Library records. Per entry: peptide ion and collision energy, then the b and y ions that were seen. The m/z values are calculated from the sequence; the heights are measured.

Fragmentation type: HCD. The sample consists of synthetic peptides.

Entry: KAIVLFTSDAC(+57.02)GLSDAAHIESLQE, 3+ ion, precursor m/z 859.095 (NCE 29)
148.060 999 y(1)
276.119 656 y(2)
412.292 420 b(4)
929.462 412 b(18)^2
1050.525 386 b(20)^2
1094.041 382 b(21)^2
525.376 351 b(5)
1150.583 350 b(22)^2
986.004 238 b(19)^2
672.444 209 b(6)
1046.588 197 b(10)
975.551 196 b(9)
773.492 191 b(7)
1112.522 174 y(10)
1199.554 157 y(11)
313.223 131 b(3)
389.203 97 y(3)

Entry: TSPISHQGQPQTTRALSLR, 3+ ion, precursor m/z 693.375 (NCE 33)
840.450 999 y(15)^2
728.405 682 y(13)^2
664.376 623 y(12)^2
945.519 531 y(17)^2
796.934 472 y(14)^2
896.992 226 y(16)^2
571.836 167 y(10)^2
175.119 162 y(1)
189.087 81 b(2)
286.140 57 b(3)
635.865 35 y(11)^2

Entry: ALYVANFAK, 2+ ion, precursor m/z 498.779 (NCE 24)
812.430 999 y(7)
550.298 585 y(5)
649.367 515 y(6)
185.128 480 b(2)
406.719 379 y(7)^2
348.192 224 b(3)
479.261 71 y(4)
463.261 42 y(8)^2
447.260 33 b(4)
365.218 26 y(3)
147.113 21 y(1)
218.150 21 y(2)
925.514 14 y(8)
518.297 7 b(5)
632.340 5 b(6)
325.187 4 y(6)^2
779.409 2 b(7)
850.446 1 b(8)

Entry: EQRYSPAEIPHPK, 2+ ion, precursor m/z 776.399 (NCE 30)
244.166 999 y(2)
1074.521 684 b(9)
1308.633 622 b(11)
961.437 554 b(8)
478.277 409 y(4)
711.878 387 y(12)^2
654.820 366 b(11)^2
481.222 148 b(8)^2
586.291 148 b(10)^2
537.764 145 b(9)^2
591.361 141 y(5)
888.494 91 y(8)
647.849 82 y(11)^2

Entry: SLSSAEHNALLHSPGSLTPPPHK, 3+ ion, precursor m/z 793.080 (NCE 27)
674.336 999 b(13)^2
1030.568 950 y(10)
1123.574 474 b(11)
630.820 464 b(12)^2
559.304 433 y(11)^2
575.330 410 y(5)
1089.059 314 y(21)^2
1117.600 312 y(11)
901.955 308 b(18)^2
901.987 308 y(17)^2
966.508 298 y(18)^2
1002.026 246 y(19)^2
201.123 220 b(2)
950.482 156 b(19)^2
627.833 152 y(12)^2
147.113 151 y(1)
1010.490 147 b(10)

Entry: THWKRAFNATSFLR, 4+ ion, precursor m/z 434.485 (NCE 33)
522.303 999 y(4)
239.114 540 b(2)
288.203 378 y(2)
175.119 370 y(1)
435.271 341 y(3)
521.273 243 b(8)^2
556.791 144 b(9)^2
623.351 141 y(5)
434.223 107 b(11)^3
425.193 73 b(3)
607.315 29 b(10)^2
405.212 25 b(10)^3
464.251 22 b(7)^2
218.139 20 y(3)^2
237.135 17 b(5)^3
261.655 15 y(4)^2
404.719 14 y(7)^2

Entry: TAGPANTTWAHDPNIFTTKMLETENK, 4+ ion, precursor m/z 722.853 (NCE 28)
906.106 999 y(24)^3
173.092 871 b(2)
833.429 324 y(14)^2
900.421 298 b(9)
887.099 274 y(23)^3
831.069 241 y(21)^3
230.114 240 b(3)
261.156 238 y(2)
854.748 238 y(22)^3
864.413 213 y(7)
714.342 183 b(8)
759.372 168 y(19)^3
733.373 148 y(6)
147.113 139 y(1)
491.246 130 y(4)
719.346 129 b(20)^3
671.340 117 y(11)^2
793.055 113 y(20)^3
929.785 112 y(25)^3
890.943 100 y(15)^2
620.289 97 y(5)
1194.604 95 y(10)
639.984 95 y(16)^3
959.472 94 y(16)^2
994.991 83 y(17)^2
1088.031 80 y(18)^2
992.508 76 y(8)
1138.554 57 y(19)^2
725.690 56 y(18)^3
1093.556 55 y(9)
597.805 53 y(10)^2
663.663 50 y(17)^3
547.282 48 y(9)^2
612.276 45 b(12)^2
1341.672 42 y(11)
390.198 25 y(3)
555.955 24 y(14)^3
432.710 24 y(7)^2
398.203 23 b(5)

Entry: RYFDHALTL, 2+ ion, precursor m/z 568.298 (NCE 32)
360.167 999 b(5)^2
395.685 768 b(6)^2
582.267 267 b(4)
452.227 154 b(7)^2
719.326 139 b(5)
790.363 134 b(6)
233.150 107 y(2)
502.751 62 b(8)^2
903.447 53 b(7)
132.102 14 y(1)
467.240 9 b(3)
554.330 6 y(5)
346.234 6 y(3)
320.172 4 b(2)
1004.495 2 b(8)
417.271 1 y(4)

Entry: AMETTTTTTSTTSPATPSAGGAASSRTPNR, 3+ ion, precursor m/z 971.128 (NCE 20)
1088.533 999 y(23)^2
987.485 960 y(21)^2
1038.009 935 y(22)^2
1189.581 731 y(25)^2
1139.057 714 y(24)^2
943.969 604 y(20)^2
893.446 454 y(19)^2
799.406 432 y(17)^2
664.837 352 y(14)^2
842.922 319 y(18)^2
1240.105 314 y(26)^2
1290.628 171 y(27)^2
635.271 129 b(6)
534.223 118 b(5)
736.318 110 b(7)
203.085 110 b(2)
433.175 106 b(4)
332.127 103 b(3)
837.366 98 b(8)
938.414 87 b(9)
1583.710 70 b(16)
715.361 67 y(15)^2
409.217 45 y(7)^2
1126.493 43 b(11)
1025.446 42 b(10)
1314.573 41 b(13)
1227.541 33 b(12)
572.794 29 y(12)^2
750.879 29 y(16)^2
1231.614 28 y(13)

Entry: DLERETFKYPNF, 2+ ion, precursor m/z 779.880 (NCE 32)
377.182 999 y(3)
1182.579 405 b(9)
1019.516 384 b(8)
280.129 238 y(2)
540.245 181 y(4)
591.793 164 b(9)^2
891.421 156 b(7)
640.320 85 b(10)^2
744.352 61 b(6)
697.341 47 b(11)^2
643.305 42 b(5)
722.367 42 y(11)^2
514.262 40 b(4)
229.118 26 b(2)
668.340 25 y(5)
166.086 24 y(1)
510.261 17 b(8)^2
601.304 17 y(9)^2
358.161 10 b(3)
665.825 8 y(10)^2
815.409 7 y(6)
1045.499 5 y(8)
1279.632 5 b(10)
916.456 4 y(7)
1330.643 4 y(10)

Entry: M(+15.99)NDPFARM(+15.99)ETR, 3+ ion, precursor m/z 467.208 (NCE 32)
512.256 999 y(8)^2
276.167 310 y(2)
463.729 173 y(7)^2
175.119 118 y(1)
390.195 109 y(6)^2
569.769 102 y(9)^2
626.791 92 y(10)^2
262.086 90 b(2)
377.113 57 b(3)
354.677 30 y(5)^2
552.245 30 y(4)
405.209 21 y(3)

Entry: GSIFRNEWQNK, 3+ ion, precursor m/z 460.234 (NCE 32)
561.278 999 y(8)^2
617.820 312 y(9)^2
261.156 213 y(2)
147.113 133 y(1)
487.744 128 y(7)^2
145.061 122 b(2)
575.294 93 y(4)
974.480 91 y(7)
389.214 46 y(3)
258.145 36 b(3)
804.400 26 b(7)
704.336 18 y(5)